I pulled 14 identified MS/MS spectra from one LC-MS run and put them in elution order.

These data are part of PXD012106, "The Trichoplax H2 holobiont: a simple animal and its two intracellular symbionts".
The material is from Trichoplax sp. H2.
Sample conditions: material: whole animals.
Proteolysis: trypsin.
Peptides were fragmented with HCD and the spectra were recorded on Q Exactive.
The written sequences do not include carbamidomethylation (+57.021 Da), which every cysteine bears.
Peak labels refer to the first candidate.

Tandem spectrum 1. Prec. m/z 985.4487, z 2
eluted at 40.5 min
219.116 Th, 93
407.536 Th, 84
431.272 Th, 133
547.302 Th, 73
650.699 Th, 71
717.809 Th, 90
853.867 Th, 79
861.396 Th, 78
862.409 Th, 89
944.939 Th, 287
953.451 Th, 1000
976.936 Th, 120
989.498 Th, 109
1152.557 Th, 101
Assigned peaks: 219.12 a2 | 431.27 y3 | 861.40 y7 | 862.41 y14(2+) | 953.45 parent-CH4SO(2+) | 976.94 parent-NH3(2+) | 989.50 y8 | 1152.56 y9
Match: M[+15.9949]VNEAEQYKAEDDKQR
Probability correct: 90%
Could also be: nothing close

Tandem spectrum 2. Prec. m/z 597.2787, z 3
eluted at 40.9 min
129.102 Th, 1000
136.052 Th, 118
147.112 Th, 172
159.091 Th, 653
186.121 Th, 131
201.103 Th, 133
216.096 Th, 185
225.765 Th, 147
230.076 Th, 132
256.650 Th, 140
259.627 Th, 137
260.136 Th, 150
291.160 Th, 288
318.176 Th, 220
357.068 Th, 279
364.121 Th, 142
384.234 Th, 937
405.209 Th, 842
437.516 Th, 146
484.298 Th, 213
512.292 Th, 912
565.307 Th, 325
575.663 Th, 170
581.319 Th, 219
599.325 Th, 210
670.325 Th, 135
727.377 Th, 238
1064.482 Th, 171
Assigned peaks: 129.10 y1-H2O | 147.11 y1 | 159.09 imm(W) | 216.10 internal QS | 230.08 internal ND | 256.65 b4(2+) | 291.16 b5-H2O(2+) | 318.18 y3 | 384.23 b3 | 405.21 y4 | 484.30 a4 | 512.29 b4 | 581.32 b5-H2O | 599.33 b5 | 727.38 b6
Match: RVQQSQNDENWSGNK
Probability correct: 99%
Could also be: nothing close

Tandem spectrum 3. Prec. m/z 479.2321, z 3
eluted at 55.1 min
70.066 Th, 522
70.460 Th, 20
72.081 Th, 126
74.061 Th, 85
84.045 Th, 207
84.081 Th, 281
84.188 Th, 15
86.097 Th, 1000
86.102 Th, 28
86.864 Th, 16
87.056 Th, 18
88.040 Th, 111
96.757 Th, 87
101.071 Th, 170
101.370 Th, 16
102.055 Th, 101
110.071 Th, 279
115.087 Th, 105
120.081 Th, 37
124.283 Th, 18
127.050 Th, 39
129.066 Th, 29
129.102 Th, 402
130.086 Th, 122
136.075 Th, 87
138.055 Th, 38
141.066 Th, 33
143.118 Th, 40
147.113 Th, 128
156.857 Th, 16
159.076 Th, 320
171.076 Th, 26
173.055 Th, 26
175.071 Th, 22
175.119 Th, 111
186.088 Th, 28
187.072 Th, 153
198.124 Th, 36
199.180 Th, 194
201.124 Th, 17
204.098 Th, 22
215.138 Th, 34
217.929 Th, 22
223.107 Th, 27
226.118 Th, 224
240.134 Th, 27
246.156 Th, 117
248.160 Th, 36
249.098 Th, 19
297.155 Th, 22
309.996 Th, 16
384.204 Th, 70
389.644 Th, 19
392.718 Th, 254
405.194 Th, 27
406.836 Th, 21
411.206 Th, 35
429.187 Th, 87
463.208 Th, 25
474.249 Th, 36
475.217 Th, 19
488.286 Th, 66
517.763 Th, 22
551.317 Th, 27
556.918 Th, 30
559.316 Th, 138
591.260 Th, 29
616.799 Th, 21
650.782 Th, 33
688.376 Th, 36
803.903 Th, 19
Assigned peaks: 72.08 imm(V) | 74.06 y1(2+) | 84.05 imm(Q-NH3) | 84.08 imm(K-NH3) | 88.04 a1 | 101.07 imm(Q) | 110.07 imm(H) | 120.08 imm(F) | 129.10 y1-H2O | 130.09 y1-NH3 | 147.11 y1 | 159.08 a2 | 187.07 b2 | 248.16 y2 | 474.25 y9(2+) | 517.76 y10(2+) | 551.32 y5 | 616.80 y12-NH3(2+) | 688.38 y6
Match: DAQSSTASHGVFTK
Probability correct: 99%
Could also be: nothing close

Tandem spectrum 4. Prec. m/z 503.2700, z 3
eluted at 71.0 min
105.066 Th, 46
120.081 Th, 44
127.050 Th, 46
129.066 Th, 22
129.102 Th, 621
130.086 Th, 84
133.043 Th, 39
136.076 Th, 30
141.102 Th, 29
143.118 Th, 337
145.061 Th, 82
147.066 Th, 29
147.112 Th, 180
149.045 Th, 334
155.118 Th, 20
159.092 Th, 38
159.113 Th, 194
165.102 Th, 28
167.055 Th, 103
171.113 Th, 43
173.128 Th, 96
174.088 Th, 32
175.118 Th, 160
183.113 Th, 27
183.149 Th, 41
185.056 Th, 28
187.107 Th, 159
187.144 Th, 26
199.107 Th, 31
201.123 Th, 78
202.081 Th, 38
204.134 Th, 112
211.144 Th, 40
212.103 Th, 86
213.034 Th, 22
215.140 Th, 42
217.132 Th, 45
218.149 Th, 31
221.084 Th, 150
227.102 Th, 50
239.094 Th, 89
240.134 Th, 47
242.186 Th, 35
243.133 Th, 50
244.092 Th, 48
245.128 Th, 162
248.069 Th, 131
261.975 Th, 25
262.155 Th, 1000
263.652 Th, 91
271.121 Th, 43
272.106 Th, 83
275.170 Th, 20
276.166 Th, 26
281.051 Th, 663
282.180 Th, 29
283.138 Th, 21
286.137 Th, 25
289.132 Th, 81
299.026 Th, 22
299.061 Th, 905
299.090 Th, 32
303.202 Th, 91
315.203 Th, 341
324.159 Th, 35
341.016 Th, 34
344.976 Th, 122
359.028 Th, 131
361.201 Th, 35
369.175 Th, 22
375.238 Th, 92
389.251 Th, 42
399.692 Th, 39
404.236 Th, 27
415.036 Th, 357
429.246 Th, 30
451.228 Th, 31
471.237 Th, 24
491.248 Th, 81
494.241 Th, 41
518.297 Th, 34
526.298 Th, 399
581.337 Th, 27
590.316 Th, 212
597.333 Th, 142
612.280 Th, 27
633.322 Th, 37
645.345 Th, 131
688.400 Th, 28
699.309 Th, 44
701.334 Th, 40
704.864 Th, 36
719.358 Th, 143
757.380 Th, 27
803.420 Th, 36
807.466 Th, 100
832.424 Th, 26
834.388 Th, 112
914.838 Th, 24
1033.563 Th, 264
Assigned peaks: 129.10 y1-H2O | 130.09 y1-NH3 | 133.04 imm(C(cam)) | 147.11 y1 | 159.11 a2 | 187.11 b2 | 201.12 y2-NH3 | 218.15 y2 | 263.65 y5(2+) | 282.18 internal PLA | 283.14 internal APN | 315.20 y3 | 399.69 b7(2+) | 404.24 y8(2+) | 429.25 y4 | 526.30 y5 | 581.34 y11(2+) | 597.33 y6 | 701.33 b6 | 704.86 y13(2+) | 807.47 y8 | 1033.56 y10
Match: VSCKPEPLAPNPAK
Probability correct: 99%
Could also be: nothing close

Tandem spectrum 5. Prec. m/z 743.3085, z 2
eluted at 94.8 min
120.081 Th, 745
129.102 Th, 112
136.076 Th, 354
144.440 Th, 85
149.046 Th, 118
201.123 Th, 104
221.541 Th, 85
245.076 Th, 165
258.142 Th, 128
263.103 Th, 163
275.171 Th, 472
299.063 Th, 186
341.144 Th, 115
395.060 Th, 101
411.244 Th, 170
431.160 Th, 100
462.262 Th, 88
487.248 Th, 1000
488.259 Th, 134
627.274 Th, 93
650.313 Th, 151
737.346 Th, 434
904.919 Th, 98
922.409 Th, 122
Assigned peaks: 120.08 imm(F) | 129.10 y1-H2O | 136.08 imm(Y) | 245.08 internal DE | 258.14 y2-NH3 | 263.10 internal DF | 275.17 y2 | 341.14 internal PDQ | 487.25 y4 | 650.31 y5 | 737.35 y6
Match: GDFDENASYPDQK
Probability correct: 90%
Could also be: nothing close

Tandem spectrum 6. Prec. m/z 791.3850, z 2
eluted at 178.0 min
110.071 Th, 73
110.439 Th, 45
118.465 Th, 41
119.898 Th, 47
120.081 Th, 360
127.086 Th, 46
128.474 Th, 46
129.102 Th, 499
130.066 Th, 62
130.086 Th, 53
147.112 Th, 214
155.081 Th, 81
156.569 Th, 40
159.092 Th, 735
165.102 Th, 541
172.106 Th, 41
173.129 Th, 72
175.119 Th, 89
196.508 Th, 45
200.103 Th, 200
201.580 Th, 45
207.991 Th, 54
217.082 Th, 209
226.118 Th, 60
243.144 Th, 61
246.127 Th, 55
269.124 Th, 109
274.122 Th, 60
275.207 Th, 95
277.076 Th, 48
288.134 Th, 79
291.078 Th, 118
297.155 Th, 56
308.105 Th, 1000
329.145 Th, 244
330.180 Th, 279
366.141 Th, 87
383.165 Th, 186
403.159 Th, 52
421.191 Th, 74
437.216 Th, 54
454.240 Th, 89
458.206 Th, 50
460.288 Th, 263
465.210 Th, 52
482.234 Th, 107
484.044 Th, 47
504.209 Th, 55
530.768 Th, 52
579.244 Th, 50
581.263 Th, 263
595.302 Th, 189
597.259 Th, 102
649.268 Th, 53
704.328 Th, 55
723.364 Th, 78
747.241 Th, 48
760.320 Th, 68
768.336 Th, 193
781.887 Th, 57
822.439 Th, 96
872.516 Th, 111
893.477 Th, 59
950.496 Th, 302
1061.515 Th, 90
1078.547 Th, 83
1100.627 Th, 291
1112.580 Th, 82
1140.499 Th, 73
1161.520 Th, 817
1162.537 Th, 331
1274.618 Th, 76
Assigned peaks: 120.08 imm(F) | 129.10 y1-H2O | 130.09 y1-NH3 | 147.11 y1 | 159.09 imm(W) | 217.08 b2 | 403.16 b3 | 504.21 b4 | 530.77 y10-H2O(2+) | 595.30 y5 | 723.36 y6 | 760.32 b7 | 822.44 y7 | 893.48 y8 | 950.50 y9 | 1061.52 y10-NH3 | 1078.55 y10
Match: SEWTQGAVQSDFVK
Probability correct: 90%
Could also be: nothing close

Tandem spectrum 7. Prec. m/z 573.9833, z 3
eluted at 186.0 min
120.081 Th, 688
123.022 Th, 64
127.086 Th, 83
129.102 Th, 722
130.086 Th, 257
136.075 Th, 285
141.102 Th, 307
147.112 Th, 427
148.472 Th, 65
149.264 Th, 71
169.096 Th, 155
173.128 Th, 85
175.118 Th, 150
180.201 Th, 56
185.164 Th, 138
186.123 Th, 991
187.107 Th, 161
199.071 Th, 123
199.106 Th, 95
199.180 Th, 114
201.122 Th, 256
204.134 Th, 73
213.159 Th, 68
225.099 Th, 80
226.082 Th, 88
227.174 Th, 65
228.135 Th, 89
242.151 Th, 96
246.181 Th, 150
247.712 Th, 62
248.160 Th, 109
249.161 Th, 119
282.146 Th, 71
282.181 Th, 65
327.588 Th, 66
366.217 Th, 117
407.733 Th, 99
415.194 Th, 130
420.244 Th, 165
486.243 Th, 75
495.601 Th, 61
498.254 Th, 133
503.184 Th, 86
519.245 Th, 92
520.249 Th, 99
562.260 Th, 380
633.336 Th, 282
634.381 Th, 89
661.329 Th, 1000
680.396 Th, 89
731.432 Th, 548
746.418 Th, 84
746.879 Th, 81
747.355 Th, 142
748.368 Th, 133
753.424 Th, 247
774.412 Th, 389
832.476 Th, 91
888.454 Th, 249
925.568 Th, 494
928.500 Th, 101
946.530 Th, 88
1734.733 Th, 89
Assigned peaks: 120.08 imm(F) | 129.10 y1-H2O | 130.09 y1-NH3 | 147.11 y1 | 185.16 internal VL-CO | 199.11 internal TP | 213.16 internal VL | 228.14 internal LN | 248.16 y2 | 366.22 y7(2+) | 407.73 y8-H2O(2+) | 415.19 b3 | 420.24 y4 | 562.26 b4 | 633.34 a5 | 634.38 y6 | 661.33 b5 | 731.43 y7 | 746.42 a6 | 774.41 b6 | 832.48 y8 | 888.45 b7 | 928.50 y9-H2O
Match: REEFVLNTPTLTATK
Probability correct: 99%
Could also be: nothing close

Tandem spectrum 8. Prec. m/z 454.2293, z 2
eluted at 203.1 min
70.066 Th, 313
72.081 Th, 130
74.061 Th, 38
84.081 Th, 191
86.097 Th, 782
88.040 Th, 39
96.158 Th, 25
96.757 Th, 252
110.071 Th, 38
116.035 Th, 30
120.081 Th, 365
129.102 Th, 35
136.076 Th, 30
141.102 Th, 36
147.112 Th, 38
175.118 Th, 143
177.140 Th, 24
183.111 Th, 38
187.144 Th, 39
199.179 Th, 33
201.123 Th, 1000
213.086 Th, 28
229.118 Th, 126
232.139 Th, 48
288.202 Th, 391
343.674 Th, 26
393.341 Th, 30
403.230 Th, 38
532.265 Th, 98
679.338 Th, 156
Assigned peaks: 86.10 imm(L/I) | 88.04 a1 | 120.08 imm(F) | 175.12 y1 | 201.12 a2 | 229.12 b2 | 288.20 y2 | 403.23 y3 | 532.27 y4 | 679.34 y5
Match: DLFEDIR
Probability correct: 99%
Could also be: nothing close

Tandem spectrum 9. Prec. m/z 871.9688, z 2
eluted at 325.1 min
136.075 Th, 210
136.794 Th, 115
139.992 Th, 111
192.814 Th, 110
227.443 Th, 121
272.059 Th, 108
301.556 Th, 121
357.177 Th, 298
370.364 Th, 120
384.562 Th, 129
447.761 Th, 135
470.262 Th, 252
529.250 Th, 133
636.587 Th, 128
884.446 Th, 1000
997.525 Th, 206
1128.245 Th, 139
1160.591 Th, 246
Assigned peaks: 136.08 imm(Y) | 357.18 b3 | 470.26 b4 | 884.45 y8 | 997.53 y9 | 1160.59 y10
Match: LDQLIYIPLPDAESR
Probability correct: 90%
Could also be: nothing close

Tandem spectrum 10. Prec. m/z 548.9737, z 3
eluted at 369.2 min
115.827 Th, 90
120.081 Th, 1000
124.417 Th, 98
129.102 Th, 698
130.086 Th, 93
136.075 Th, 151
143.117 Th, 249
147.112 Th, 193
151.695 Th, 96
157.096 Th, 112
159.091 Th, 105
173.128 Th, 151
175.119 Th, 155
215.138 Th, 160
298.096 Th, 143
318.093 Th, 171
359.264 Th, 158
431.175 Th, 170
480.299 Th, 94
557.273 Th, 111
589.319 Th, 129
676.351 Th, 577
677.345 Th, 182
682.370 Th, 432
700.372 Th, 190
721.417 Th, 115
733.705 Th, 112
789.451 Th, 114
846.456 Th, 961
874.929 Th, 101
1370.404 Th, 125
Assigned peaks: 129.10 a2 | 130.09 y1-NH3 | 147.11 y1 | 157.10 b2 | 215.14 internal TL | 318.09 internal SDD | 359.26 y3 | 431.18 internal LSDD | 589.32 y5 | 676.35 y6 | 682.37 b7-H2O | 846.46 y8
Match: VGTLDTLVGLSDDLVK
Probability correct: 90%
Could also be: nothing close

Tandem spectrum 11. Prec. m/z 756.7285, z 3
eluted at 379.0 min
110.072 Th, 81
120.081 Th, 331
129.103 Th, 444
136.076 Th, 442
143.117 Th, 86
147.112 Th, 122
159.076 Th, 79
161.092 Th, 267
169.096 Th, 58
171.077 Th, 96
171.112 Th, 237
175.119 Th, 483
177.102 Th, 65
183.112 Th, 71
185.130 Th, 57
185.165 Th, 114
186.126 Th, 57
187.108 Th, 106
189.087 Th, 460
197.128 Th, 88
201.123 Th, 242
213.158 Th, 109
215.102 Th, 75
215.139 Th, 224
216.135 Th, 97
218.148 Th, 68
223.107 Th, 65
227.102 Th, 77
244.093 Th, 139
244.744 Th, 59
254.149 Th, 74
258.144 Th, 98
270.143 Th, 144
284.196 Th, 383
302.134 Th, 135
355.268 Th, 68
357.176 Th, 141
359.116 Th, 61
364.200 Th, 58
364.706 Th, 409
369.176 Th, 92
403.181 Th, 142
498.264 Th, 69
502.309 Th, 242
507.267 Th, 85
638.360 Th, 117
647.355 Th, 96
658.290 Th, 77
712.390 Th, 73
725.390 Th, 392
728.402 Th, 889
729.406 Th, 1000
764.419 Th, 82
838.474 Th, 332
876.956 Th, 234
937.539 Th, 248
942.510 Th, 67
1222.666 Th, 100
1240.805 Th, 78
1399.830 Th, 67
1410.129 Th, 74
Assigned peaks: 120.08 imm(F) | 161.09 a2 | 171.08 b2-H2O | 175.12 y1 | 189.09 b2 | 244.09 internal DAG | 258.14 internal SAV | 270.14 b3-H2O | 302.13 internal SVD | 357.18 internal AGDI | 359.12 internal DAGD | 403.18 b4 | 638.36 y5 | 647.36 y12(2+) | 725.39 y6 | 838.47 y7 | 876.96 y17(2+) | 937.54 y8 | 1222.67 y11
Match: TSVDLSAVSDAGDIVLSSTFKR
Probability correct: 90%
Could also be: nothing close

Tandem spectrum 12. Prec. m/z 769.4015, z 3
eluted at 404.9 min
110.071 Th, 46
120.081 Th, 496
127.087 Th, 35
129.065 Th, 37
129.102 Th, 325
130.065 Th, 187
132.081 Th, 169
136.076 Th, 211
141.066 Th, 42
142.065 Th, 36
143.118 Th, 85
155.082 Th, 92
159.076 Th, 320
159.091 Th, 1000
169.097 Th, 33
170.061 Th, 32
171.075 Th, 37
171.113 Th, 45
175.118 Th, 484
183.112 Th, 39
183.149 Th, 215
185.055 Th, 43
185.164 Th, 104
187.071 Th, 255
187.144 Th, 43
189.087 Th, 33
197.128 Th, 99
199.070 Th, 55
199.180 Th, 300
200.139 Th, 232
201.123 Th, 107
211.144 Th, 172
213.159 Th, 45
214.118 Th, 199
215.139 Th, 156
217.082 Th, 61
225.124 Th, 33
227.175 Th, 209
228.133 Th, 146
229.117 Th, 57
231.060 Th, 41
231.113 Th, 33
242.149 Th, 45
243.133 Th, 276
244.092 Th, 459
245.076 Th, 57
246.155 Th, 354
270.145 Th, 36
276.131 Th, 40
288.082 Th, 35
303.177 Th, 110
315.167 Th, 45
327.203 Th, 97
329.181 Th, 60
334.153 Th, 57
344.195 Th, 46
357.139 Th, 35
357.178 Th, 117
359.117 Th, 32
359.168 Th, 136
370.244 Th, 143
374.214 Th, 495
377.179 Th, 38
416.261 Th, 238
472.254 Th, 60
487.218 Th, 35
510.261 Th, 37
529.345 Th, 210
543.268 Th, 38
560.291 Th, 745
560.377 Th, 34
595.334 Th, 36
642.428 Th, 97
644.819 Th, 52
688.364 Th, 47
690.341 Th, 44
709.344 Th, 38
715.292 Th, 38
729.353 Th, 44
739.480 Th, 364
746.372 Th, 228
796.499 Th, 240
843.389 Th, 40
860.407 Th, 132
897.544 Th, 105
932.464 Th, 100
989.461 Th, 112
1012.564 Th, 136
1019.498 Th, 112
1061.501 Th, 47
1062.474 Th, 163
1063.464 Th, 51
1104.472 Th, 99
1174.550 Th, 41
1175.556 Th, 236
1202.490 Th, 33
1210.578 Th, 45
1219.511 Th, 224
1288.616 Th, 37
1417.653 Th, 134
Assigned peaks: 120.08 imm(F) | 129.07 b2 | 159.09 imm(W) | 175.12 y1 | 276.13 b3 | 288.08 internal DDG | 303.18 y2 | 359.12 internal ADDG | 359.17 b4-H2O | 370.24 y6(2+) | 377.18 b4 | 416.26 y3 | 472.25 b5-H2O | 529.35 y4 | 642.43 y5 | 739.48 y6 | 796.50 y7 | 897.54 y8 | 1012.56 y9
Match: AGFTIFWADDGLDTGPILLQR
Probability correct: 99%
Could also be: nothing close

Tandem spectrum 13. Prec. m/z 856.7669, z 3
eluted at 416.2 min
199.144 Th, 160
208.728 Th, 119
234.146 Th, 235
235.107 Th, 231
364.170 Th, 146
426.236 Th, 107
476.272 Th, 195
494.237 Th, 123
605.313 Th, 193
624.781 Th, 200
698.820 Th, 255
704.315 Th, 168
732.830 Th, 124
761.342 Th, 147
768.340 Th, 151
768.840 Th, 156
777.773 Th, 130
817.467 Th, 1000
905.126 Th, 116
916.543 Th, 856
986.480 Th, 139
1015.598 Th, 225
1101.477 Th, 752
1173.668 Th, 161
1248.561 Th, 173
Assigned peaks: 199.14 internal VV | 234.15 y2 | 235.11 internal FS | 426.24 b4 | 476.27 y4 | 605.31 y5 | 704.32 b6 | 761.34 b7 | 817.47 y7 | 916.54 y8 | 1015.60 y9 | 1101.48 b11 | 1173.67 y11 | 1248.56 b12
Match: VPTQYDGPGADFFSAVVVIEEISK
Probability correct: 98%
Could also be: nothing close

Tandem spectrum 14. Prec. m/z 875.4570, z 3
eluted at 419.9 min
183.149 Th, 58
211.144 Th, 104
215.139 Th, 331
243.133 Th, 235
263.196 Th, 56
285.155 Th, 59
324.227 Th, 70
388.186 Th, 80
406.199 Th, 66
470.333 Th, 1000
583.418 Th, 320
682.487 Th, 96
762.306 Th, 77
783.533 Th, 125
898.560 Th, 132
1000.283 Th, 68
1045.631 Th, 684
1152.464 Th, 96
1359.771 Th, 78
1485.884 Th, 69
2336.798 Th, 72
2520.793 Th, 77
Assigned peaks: 183.15 internal LP-CO | 211.14 internal LP | 215.14 a2 | 243.13 b2 | 285.16 internal GLN | 324.23 internal LPI | 388.19 b3-H2O | 406.20 b3 | 470.33 y4 | 583.42 y5 | 682.49 y6 | 762.31 b6-H2O | 783.53 y7 | 898.56 y8 | 1045.63 y9 | 1359.77 y12
Match: ELYMDQSDIGLNSLFDTVLPIIK
Probability correct: 90%
Could also be: nothing close